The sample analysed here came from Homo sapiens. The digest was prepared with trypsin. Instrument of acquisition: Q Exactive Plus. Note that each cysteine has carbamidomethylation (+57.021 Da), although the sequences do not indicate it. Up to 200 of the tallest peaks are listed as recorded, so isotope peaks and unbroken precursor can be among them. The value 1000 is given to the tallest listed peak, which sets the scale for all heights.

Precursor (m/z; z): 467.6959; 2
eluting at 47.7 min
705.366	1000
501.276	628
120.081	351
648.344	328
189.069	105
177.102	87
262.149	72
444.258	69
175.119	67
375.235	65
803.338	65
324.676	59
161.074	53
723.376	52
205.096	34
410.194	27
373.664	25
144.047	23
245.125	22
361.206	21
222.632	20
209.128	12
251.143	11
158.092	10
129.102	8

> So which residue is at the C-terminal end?
R, that is, arginine.

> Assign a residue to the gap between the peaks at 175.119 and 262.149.
Here the gap is 87.030, a match for serine (S) with its residue mass of 87.032.

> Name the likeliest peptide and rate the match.
MGFGS(ph)ISR (very high, 99%)

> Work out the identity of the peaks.
y1 = 175.119, y2 = 262.149, y3 = 375.235, y6^2 = 373.664, y7 = 803.338, b2 = 189.069, y1-17 = 158.092, y2-17 = 245.125, y4-98 = 444.258, y4-98^2 = 222.632, y5-98 = 501.276, y5-98^2 = 251.143, y6-98 = 648.344, y6-98^2 = 324.676, y7-98 = 705.366, a2 = 161.074, int. GF-28 = 177.102, int. GF = 205.096, Imm-F = 120.081

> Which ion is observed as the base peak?
The peak at m/z 705.366 belongs to y7-98, i.e. the last 7 residues (GFGSISR), charge 1+ after loss of phosphoric acid.

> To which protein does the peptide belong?
Kazrin (KAZN, Q674X7), residues 383 to 390.

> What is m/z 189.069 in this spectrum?
At m/z 189.069 the ion is b2, which denotes the first 2 residues (MG), charge 1+.